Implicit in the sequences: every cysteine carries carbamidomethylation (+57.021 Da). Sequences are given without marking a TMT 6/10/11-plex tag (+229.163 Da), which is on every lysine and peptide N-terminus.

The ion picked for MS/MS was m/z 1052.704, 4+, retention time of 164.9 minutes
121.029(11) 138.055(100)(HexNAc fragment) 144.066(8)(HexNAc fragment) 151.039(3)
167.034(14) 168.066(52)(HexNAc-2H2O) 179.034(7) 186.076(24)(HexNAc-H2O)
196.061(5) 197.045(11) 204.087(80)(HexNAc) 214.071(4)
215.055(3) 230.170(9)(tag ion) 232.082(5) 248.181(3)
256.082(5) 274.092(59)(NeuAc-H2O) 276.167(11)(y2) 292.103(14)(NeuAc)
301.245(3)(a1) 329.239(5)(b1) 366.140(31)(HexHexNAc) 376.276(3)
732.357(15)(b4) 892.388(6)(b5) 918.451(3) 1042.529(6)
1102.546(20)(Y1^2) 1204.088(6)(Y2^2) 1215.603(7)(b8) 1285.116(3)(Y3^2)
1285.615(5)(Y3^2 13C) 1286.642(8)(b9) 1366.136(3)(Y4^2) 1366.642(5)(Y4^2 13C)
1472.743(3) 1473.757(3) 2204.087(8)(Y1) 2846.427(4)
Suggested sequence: VCQDCPLLAPLN[Glycan:HexNAc4Hex5NeuAc2]DTR with an M+2 precursor (confidence 0.90)
Elemental formula: C165[13C]4H278N29[15N]O88S2 | Observed mass: 4206.787 Da (M+2 peak) | Stretches of unproven order: C2-D4, P6-L8, P10-D13, T14-R15

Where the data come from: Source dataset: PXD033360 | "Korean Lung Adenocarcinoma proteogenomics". Organism(s): Homo sapiens. Proteins were subjected to digestion with trypsin. Tandem mass spectra were obtained on Q Exactive by means of HCD fragmentation.